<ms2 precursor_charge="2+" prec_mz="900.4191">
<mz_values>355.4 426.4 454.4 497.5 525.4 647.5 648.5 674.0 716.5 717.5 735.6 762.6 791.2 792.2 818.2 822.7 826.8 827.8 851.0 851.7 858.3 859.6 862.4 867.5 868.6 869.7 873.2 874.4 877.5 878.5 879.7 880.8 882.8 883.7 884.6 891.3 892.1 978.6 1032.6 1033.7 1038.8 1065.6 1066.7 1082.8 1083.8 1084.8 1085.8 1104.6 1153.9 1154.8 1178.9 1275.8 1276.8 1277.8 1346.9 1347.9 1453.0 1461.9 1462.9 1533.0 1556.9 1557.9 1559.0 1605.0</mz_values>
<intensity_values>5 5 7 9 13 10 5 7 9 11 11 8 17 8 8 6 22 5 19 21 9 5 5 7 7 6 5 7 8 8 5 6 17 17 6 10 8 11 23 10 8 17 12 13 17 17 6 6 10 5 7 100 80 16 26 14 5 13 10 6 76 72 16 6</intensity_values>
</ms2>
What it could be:
* VPAADAPLSTDDSSNDPK | 0.99
Monoisotopic mass: 1798.8221 Da
Matched intensity: 62%
Bonds covered: 11 of 17
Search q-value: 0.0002
Protein's organism: Selaginella moellendorffii
Stretches of unproven order: P2-A3, P7-L8, S13-D16, P17-K18
Interpreted peaks:
a5: 426.4
b5: 454.4
a6: 497.5
b6: 525.4
y6: 647.5
y6 M+1: 648.5
y13 2+: 674.0
b8-H2O: 717.5
b8: 735.6
y7: 762.6
b9: 822.7
y17 2+: 851.0
y8-H2O: 859.6
y8: 877.5
y9: 978.6
b11: 1038.8
y10: 1065.6
y10 M+1: 1066.7
b12: 1153.9
b12 M+1: 1154.8
y12: 1275.8
y12 M+1: 1276.8
y13: 1346.9
y13 M+1: 1347.9
y14: 1461.9
y14 M+1: 1462.9
y15: 1533.0
b16: 1556.9
b16 M+1: 1557.9

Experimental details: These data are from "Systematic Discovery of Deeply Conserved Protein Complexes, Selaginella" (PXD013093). Sample from Selaginella moellendorffii. Sample details: run type: fraction series; material: green tissue; extract: native protein extract, size exclusion chromatography; fraction: SEC fraction 04. The enzyme used for digestion was trypsin. Data were collected on Orbitrap Fusion Lumos. The fragment scans are low resolution (about ±0.5 m/z).